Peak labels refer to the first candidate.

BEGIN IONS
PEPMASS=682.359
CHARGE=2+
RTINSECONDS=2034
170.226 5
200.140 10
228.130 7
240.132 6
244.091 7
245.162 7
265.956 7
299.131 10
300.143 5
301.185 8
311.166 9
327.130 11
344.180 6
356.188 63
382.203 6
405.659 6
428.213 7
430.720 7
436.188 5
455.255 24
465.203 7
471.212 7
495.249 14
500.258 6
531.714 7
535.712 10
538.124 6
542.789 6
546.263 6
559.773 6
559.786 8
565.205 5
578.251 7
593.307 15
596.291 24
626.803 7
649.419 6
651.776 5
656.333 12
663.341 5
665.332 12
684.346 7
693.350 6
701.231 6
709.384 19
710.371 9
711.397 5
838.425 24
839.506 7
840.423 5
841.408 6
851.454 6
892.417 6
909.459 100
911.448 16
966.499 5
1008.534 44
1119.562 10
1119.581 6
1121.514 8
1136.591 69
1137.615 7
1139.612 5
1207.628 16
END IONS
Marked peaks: [(495.249, "y4+"), (596.291, "y5+ +T"), (709.384, "y6+ +I"), (838.425, "y7+ +E"), (909.459, "y8+ +A"), (1008.534, "y9+ +V"), (1136.591, "y10+ +Q"), (1207.628, "y11+ +A"), (228.130, "b2+ +[+57.0215]-VA"), (356.188, "b3+ +Q"), (455.255, "b4+ +V"), (892.417, "y8-NH3+"), (1119.562, "y10-NH3+"), (559.786, "y10-H2O++"), (851.454, "b8-H2O+"), (200.140, "a2+"), (344.180, "internal EIT"), (428.213, "internal QVAE")]
Leading candidate: [+57.0215]-VAQVAEITYGQK (85%)
Modified residues: carbamidomethylation on the N-terminus; Theoretical neutral mass: 1362.7143 Da; Intensity explained: 58%; Bond coverage: 8 of 11; Source protein: Erlin-2 (ERLIN2, O94905); Position in protein: 221-232; Protein's organism: Homo sapiens; Precursor neutral mass: 1362.703 Da; Residues whose order the peaks leave open: Y9-K12

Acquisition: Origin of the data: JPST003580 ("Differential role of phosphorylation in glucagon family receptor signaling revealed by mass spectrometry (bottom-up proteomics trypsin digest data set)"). Sample species: Homo sapiens. Recorded for this sample: strain: FreeStyle 293-F; material: cells; treatment: vehicle (DMSO); time: 10 min. The peptides result from digestion with trypsin.